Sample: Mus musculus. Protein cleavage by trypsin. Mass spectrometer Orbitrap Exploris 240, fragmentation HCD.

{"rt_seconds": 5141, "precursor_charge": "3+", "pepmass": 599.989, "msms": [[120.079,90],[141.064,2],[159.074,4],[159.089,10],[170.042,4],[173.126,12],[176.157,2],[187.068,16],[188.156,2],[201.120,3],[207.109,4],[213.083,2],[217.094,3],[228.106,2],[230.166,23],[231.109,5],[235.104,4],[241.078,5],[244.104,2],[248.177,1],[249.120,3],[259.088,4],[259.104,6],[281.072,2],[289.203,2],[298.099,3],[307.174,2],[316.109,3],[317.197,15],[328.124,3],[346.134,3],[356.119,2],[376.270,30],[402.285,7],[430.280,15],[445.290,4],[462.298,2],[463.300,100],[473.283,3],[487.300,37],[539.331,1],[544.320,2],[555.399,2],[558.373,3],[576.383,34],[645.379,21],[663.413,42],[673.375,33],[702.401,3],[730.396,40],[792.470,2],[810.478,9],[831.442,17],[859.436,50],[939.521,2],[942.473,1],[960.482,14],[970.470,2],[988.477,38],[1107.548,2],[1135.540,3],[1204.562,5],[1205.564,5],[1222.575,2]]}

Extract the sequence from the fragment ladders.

The precursor sits at m/z 599.989 with charge 3+, so the neutral mass is 1796.945 Da.

y ions read from the C-terminal end; the starting point is water plus a proton (19.018):
y1 376.270: +357.252 = K(+229.16)
y2 463.300: +87.030 = S
y3 576.383: +113.083 = L/I
y4 663.413: +87.030 = S
y5 810.478: +147.065 = F
y6 939.521: +129.043 = E
Mass difference, last y ion to MH+: 858.43 = an open gap

The b-ion series, read from the N-terminus, with a start of 1.007 (one proton):
b1 317.197: +316.190 = S with the terminal +229.16
b2 430.280: +113.083 = L/I
b3 487.300: +57.020 = G
b4 673.375: +186.075 = W
b5 730.396: +57.021 = G
b6 859.436: +129.040 = E
b7 988.477: +129.041 = E
b8 1135.540: +147.063 = F
b9 1222.575: +87.035 = S
Delta (MH+ - H2O - last b): 557.37 = an open gap

The peptide assignment is (tmt)-SIGWGEEFSLSK(tmt), for which the calculated mass is 1796.971 Da. The masses do not tell L from I, so that choice is not read from the ladders.

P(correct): 0.99
Peak annotations:
* 376.270 = y(1)
* 463.300 = y(2)
* 576.383 = y(3)
* 663.413 = y(4)
* 810.478 = y(5)
* 939.521 = y(6)
* 317.197 = b(1)
* 430.280 = b(2)
* 487.300 = b(3)
* 673.375 = b(4)
* 730.396 = b(5)
* 859.436 = b(6)
* 988.477 = b(7)
* 1135.540 = b(8)
* 1222.575 = b(9)
* 445.290 = y(2)-H2O
* 558.373 = y(3)-H2O
* 792.470 = y(5)-H2O
* 970.470 = b(7)-H2O
* 1204.562 = b(9)-H2O
* 289.203 = a(1)
* 402.285 = a(2)
* 645.379 = a(4)
* 702.401 = a(5)
* 831.442 = a(6)
* 960.482 = a(7)
* 1107.548 = a(8)
* 159.074 = internal-GE-CO
* 173.126 = internal-SL-CO
* 187.068 = internal-GE
* 201.120 = internal-SL
* 207.109 = internal-FS-CO
* 217.094 = internal-FS-H2O
* 235.104 = internal-FS
* 241.078 = internal-EE-H2O
* 244.104 = internal-GW
* 259.088 = internal-EE
* 298.099 = internal-GEE-H2O
* 316.109 = internal-GEE
* 120.079 = imm F
* 159.089 = imm W
* 230.166 = whole tag
* 1205.564 = b(9)-H2O M+1